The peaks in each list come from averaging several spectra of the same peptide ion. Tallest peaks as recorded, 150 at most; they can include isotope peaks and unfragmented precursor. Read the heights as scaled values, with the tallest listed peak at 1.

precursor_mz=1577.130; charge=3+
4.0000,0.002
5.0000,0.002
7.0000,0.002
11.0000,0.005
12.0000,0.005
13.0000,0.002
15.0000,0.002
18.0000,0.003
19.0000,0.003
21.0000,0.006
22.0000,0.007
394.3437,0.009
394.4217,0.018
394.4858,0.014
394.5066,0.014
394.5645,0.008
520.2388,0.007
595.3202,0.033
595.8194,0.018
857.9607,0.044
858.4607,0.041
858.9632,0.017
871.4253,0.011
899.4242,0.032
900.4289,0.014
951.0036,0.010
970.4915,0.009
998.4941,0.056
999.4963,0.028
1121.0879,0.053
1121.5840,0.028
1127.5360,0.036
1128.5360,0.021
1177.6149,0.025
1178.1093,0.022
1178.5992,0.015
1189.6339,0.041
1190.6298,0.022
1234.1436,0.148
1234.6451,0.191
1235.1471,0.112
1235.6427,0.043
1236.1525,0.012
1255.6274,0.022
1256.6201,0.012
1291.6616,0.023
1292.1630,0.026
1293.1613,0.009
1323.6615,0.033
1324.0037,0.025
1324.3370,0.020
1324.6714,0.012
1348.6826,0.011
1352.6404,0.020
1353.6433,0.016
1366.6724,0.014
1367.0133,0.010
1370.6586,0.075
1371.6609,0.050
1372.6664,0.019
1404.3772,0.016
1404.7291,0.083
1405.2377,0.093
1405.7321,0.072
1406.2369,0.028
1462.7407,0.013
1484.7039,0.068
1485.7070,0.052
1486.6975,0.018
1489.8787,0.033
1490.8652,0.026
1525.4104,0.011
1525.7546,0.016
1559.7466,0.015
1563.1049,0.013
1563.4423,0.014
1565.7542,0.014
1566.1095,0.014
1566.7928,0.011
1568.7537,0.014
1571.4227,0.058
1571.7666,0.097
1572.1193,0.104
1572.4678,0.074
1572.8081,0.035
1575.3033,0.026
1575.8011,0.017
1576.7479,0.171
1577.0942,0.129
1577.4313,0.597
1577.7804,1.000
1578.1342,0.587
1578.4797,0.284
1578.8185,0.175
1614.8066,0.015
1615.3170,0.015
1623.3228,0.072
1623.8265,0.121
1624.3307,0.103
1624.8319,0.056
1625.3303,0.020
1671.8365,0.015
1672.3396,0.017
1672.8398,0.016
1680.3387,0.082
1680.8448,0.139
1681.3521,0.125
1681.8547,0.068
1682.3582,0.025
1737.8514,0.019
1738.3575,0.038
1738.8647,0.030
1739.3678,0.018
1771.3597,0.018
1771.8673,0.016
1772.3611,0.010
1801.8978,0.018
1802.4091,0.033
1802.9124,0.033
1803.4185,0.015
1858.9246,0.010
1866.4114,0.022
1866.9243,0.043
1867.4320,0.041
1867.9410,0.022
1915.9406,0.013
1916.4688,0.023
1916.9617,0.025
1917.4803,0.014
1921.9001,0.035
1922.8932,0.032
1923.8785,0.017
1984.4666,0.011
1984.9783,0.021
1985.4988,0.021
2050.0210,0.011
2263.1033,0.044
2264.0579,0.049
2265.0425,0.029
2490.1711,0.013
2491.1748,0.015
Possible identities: {"GVSFEIEHVEKDNPPQDLIDLNPNQSVPTLVDRELTLWESR": 0.90}
Formula: C208H326N56O70
Bonds covered: 16 of 40
Residues whose order the peaks leave open: G1-E5, I6-E7, P14-D17, P23-Q25, S26-V27, P28-D32, R33-R41
Marked peaks: b5+ 520.2388, y9++ 595.3202, y9++ isotope 595.8194, y14++ 857.9607, y14++ isotope 858.4607, y14++ 2nd isotope 858.9632, a8+ 871.4253, b8+ 899.4242, b8+ isotope 900.4289, y16++ 951.0036, a9+ 970.4915, b9+ 998.4941, b9+ isotope 999.4963, b10+ 1127.5360, b10+ isotope 1128.5360, y20++ 1177.6149, y20++ isotope 1178.1093, y20++ 2nd isotope 1178.5992, y9+ 1189.6339, y9+ isotope 1190.6298, y21++ 1234.1436, y21++ isotope 1234.6451, y21++ 2nd isotope 1235.1471, y21++ 3rd isotope 1235.6427, b11+ 1255.6274, b11+ isotope 1256.6201, y22++ 1291.6616, y22++ isotope 1292.1630, b12-H2O+ 1352.6404, b12-H2O+ isotope 1353.6433, b12+ 1370.6586, b12+ isotope 1371.6609, b12+ 2nd isotope 1372.6664, y24++ 1404.7291, y24++ isotope 1405.2377, y24++ 2nd isotope 1405.7321, y24++ 3rd isotope 1406.2369, b13+ 1484.7039, b13+ isotope 1485.7070, b13+ 2nd isotope 1486.6975, precursor-NH3+++ 1571.4227, precursor-NH3+++ isotope 1571.7666, precursor-NH3+++ 2nd isotope 1572.1193, precursor-NH3+++ 3rd isotope 1572.4678, y28-NH3++ 1614.8066, y28-NH3++ isotope 1615.3170, y28++ 1623.3228, y28++ isotope 1623.8265, y28++ 2nd isotope 1624.3307, y28++ 3rd isotope 1624.8319, y29-NH3++ 1671.8365, y29-NH3++ isotope 1672.3396, y29-NH3++ 2nd isotope 1672.8398, y29++ 1680.3387, y29++ isotope 1680.8448, y29++ 2nd isotope 1681.3521, y29++ 3rd isotope 1681.8547, y30++ 1737.8514, y30++ isotope 1738.3575, y30++ 2nd isotope 1738.8647, y30++ 3rd isotope 1739.3678, y31++ 1801.8978, y31++ isotope 1802.4091, y31++ 2nd isotope 1802.9124, y31++ 3rd isotope 1803.4185, y32++ 1866.4114, y32++ isotope 1866.9243, y32++ 2nd isotope 1867.4320, y32++ 3rd isotope 1867.9410, y33++ 1915.9406, y33++ isotope 1916.4688, y33++ 2nd isotope 1916.9617, y33++ 3rd isotope 1917.4803, b17+ 1921.9001, b17+ isotope 1922.8932, b17+ 2nd isotope 1923.8785, y34++ 1984.4666, y34++ isotope 1984.9783, y34++ 2nd isotope 1985.4988, b20+ 2263.1033, b22+ 2490.1711, b22+ isotope 2491.1748

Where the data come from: This sample is of Escherichia coli origin. Tandem mass spectra were obtained by HCD.